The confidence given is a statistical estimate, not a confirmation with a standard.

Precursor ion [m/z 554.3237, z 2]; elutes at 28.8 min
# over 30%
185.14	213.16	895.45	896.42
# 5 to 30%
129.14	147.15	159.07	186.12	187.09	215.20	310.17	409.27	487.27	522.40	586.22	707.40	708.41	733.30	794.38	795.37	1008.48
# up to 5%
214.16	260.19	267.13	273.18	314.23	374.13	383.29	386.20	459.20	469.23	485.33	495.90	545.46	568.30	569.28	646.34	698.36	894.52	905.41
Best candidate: VLTLANFTTK, probability 99%
Protein's organism: Mus musculus
Ion assignments: 147.15 is y1, 794.38 is y7, 895.45 is y8, 1008.48 is y9, 213.16 is b2, 314.23 is b3, 129.14 is y1-H2O, 409.27 is b4-H2O, 185.14 is a2, 545.46 is p-H2O^2+, 795.37 is y7 M+1, 896.42 is y8 M+1

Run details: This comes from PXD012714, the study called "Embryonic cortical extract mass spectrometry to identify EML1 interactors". The sample was prepared from Mus musculus. Experimental condition: strain: Swiss; material: embryonic cerebral cortex lysate; time: embryonic day 13.5; extract: Strep-Tactin pull-down, on-bead tryptic digest. For digestion, trypsin was used. Spectra from Orbitrap Fusion, fragmentation method HCD. MS2 resolution: low (0.5 m/z tolerance).